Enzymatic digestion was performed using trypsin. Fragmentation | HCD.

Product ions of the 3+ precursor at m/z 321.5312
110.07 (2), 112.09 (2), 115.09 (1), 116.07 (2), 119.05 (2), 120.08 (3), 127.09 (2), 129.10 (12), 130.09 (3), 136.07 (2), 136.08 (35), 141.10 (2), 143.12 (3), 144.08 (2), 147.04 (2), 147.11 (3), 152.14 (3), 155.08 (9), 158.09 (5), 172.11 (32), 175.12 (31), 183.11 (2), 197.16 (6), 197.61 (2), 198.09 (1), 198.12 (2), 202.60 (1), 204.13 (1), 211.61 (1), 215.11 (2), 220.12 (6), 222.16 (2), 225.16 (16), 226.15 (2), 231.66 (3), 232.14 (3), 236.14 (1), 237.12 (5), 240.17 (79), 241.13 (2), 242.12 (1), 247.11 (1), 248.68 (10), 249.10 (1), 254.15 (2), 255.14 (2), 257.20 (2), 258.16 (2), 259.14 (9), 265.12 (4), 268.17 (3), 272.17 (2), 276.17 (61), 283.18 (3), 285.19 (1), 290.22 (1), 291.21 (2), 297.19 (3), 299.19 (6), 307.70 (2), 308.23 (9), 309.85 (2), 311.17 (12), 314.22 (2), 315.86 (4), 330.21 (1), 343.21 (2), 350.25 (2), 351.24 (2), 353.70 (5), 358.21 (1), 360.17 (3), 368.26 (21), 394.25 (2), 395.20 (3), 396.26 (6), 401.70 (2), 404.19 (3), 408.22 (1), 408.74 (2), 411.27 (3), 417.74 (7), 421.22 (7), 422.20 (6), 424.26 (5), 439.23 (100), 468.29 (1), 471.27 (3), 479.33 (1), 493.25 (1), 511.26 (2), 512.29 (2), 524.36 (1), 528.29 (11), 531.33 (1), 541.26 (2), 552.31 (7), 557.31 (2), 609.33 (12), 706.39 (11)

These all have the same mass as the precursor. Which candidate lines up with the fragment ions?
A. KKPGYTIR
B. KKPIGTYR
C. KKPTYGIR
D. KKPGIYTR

Candidate D.

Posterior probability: 0.99
Annotated peaks: 175.12 y1; 276.17 y2; 439.23 y3; 220.12 y3^2; 552.31 y4; 609.33 y5; 706.39 y6; 353.70 y6^2; 417.74 y7^2; 257.20 b2; 129.10 b2^2; 411.27 b4; 524.36 b5; 158.09 y1-17; 258.16 y2-18; 259.14 y2-17; 421.22 y3-18; 422.20 y3-17; 211.61 y3-17^2; 408.74 y7-18^2; 240.17 b2-17; 394.25 b4-17; 315.86 precursor-17^3; 127.09 int(PG-28); 155.08 int(PG); 226.15 int(KP); 237.12 int(YT-28); 247.11 int(YT-18); 265.12 int(YT); 268.17 int(PGI); 283.18 int(KPG); 396.26 int(KPGI); 112.09 R-17 immonium; 136.08 Y immonium